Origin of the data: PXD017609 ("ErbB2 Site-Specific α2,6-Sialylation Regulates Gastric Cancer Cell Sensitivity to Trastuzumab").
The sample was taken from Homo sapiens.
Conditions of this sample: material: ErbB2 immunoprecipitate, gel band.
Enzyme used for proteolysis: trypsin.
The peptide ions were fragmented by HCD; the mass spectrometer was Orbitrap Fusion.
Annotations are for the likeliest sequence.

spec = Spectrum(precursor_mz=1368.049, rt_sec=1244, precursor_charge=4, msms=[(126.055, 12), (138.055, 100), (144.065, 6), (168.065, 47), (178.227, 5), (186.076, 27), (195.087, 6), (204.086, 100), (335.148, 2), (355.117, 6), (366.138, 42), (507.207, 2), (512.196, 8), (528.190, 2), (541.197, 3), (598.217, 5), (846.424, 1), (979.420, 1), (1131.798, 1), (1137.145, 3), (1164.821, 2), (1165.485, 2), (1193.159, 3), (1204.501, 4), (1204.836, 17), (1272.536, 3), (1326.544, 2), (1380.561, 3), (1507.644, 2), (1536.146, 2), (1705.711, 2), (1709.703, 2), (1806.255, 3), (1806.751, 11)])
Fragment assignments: -
Best hit: none found
Precursor neutral mass: 5468.167 Da